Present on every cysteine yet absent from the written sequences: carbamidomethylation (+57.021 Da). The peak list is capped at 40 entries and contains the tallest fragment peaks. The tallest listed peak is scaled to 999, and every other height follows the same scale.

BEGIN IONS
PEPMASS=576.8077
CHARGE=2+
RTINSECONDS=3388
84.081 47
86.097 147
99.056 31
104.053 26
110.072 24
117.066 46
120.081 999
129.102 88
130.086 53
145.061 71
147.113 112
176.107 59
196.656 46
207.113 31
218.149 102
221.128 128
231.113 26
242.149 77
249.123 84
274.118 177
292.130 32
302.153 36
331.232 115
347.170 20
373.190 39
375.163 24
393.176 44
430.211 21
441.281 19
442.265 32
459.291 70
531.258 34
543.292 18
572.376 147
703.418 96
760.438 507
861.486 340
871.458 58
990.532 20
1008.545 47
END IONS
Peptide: GSFTGMLQLAK
Posterior probability: 0.99
Elemental formula: C51H85N13O15S | Theoretical neutral mass: 1151.6009 Da | Error: -0.0 ppm | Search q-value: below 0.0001 | Protein match: glucan endo-1,3-beta-D-glucosidase (SMACR_03868, A0A8S8ZQ42) | Protein positions: 435-445 | Neutral mass: 1151.601 Da | Residues whose order the peaks leave open: G1-S2
Explained peaks: 120.081 immonium F, 760.438 y7, 861.486 y8, 274.118 b3-H2O, 572.376 y5, 86.097 immonium L/I, 221.128 FT-CO internal, 331.232 y3, 147.113 y1, 218.149 y2, 703.418 y6, 129.102 y1-H2O, 249.123 FT internal, 242.149 LQ internal, 145.061 b2, 459.291 y4, 130.086 y1-NH3, 84.081 immonium K-NH3, 1008.545 y9, 117.066 a2, 393.176 b4, 373.190 MLQ internal, 302.153 GML internal, 292.130 b3, 442.265 y4-NH3, 104.053 immonium M, 231.113 FT-H2O internal, 375.163 b4-H2O, 430.211 GMLQ internal, 990.532 y9-H2O, 441.281 y4-H2O

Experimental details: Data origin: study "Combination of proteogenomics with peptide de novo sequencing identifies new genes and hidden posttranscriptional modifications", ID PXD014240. Sample: Sordaria macrospora. Conditions of this sample: strain: R19027 (wild type); genotype: wild type; genome: PRJNA391581; material: mycelium; time: 7 days; medium: BMM liquid medium; method: trypsin digestion, pH 8. Digestion: trypsin.